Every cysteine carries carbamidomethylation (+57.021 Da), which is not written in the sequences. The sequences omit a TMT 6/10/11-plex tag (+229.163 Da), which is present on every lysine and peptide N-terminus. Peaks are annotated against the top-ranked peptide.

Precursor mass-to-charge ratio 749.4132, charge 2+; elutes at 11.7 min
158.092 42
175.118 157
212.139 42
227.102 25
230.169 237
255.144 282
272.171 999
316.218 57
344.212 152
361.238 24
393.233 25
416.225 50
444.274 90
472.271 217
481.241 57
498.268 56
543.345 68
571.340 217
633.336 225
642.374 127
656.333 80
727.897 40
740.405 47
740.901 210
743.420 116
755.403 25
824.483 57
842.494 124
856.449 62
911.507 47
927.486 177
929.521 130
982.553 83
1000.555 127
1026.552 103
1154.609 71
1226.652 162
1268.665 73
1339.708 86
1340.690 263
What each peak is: 175.118: y1 | 272.171: y2 | 498.268: y4 | 656.333: y6 | 755.403: y7 | 856.449: y8 | 927.486: y9 | 1026.552: y10 | 1154.609: y11 | 344.212: b1 | 472.271: b2 | 571.340: b3 | 642.374: b4 | 743.420: b5 | 842.494: b6 | 929.521: b7 | 1000.555: b8 | 1226.652: b10 | 158.092: y1-NH3 | 255.144: y2-NH3 | 481.241: y4-NH3 | 824.483: b6-H2O | 911.507: b7-H2O | 982.553: b8-H2O | 316.218: a1 | 444.274: a2 | 543.345: a3 | 740.405: precursor-H2O++ | 740.901: precursor-NH3++ | 227.102: PE internal | 230.169: intact tag
First choice: NQVATVSAPEPR
Reliability: 99%
Next best: -
Mods: only the fixed ones; Elemental formula: C61[13C]4H109N18[15N]O21; Precursor error: -2.1 ppm; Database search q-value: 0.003; Protein: Ribosome-recycling factor (frr, A0A5P6NDQ2); Residues the ladder does not order: P9-E10

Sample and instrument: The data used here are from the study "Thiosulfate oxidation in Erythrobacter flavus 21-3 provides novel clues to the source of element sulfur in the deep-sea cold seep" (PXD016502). The biological material was derived from Qipengyuania flava. Recorded for this sample: strain: 21-3; genome: CP032228; material: cells; genotype: wild type; medium: 2216E marine broth in artificial seawater. Cleavage enzyme: trypsin. Fragmentation was carried out by HCD, with Q Exactive Plus as the instrument.